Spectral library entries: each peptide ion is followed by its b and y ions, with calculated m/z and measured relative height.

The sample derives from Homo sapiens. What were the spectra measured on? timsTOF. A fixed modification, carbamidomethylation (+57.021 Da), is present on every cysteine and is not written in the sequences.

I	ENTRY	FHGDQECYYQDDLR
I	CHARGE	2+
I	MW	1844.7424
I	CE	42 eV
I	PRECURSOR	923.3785
[285.135, 89] [b(2)] [288.203, 100] [y(2)] [342.156, 34] [b(3)] [403.230, 73] [y(3)]
[457.183, 56] [b(4)] [585.242, 83] [b(5)] [714.284, 26] [b(6)] [809.379, 46] [y(6)]
[972.442, 52] [y(7)] [1200.442, 30] [b(9)] [1561.622, 48] [y(12)]

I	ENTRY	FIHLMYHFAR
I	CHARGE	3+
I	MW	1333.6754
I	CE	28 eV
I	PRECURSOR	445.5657
[393.224, 49] [y(3)] [398.219, 87] [b(3)] [511.303, 76] [b(4)] [530.283, 53] [y(4)]
[537.769, 100] [y(8)^2] [693.347, 67] [y(5)] [805.407, 51] [b(6)] [824.387, 45] [y(6)]
[937.471, 32] [y(7)]

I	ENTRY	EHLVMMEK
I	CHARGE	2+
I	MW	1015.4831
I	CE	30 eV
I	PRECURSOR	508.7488
[380.193, 100] [b(3)] [407.196, 78] [y(3)] [479.261, 11] [b(4)] [538.236, 58] [y(4)]
[610.302, 91] [b(5)] [637.305, 51] [y(5)] [741.342, 100] [b(6)] [750.389, 46] [y(6)]
[870.385, 74] [b(7)]

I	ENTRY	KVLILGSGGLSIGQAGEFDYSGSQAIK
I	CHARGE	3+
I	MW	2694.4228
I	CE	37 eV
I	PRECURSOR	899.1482
[459.293, 25] [y(4)] [513.321, 69] [b(11)^2] [558.272, 100] [y(10)^2] [567.423, 17] [b(5)]
[598.374, 73] [b(13)^2] [603.346, 38] [y(6)] [662.403, 38] [b(14)^2] [690.378, 57] [y(7)]
[697.922, 43] [b(15)^2] [711.476, 40] [b(7)] [790.954, 75] [b(17)^2] [853.441, 18] [y(8)]
[879.421, 14] [y(17)^2] [922.002, 43] [b(19)^2] [968.468, 21] [y(9)] [1003.533, 46] [b(20)^2]
[1025.635, 14] [b(11)] [1065.011, 59] [y(22)^2] [1115.537, 13] [y(10)] [1119.076, 33] [b(23)^2]
[1244.579, 29] [y(11)] [1301.601, 30] [y(12)] [1557.718, 34] [y(15)]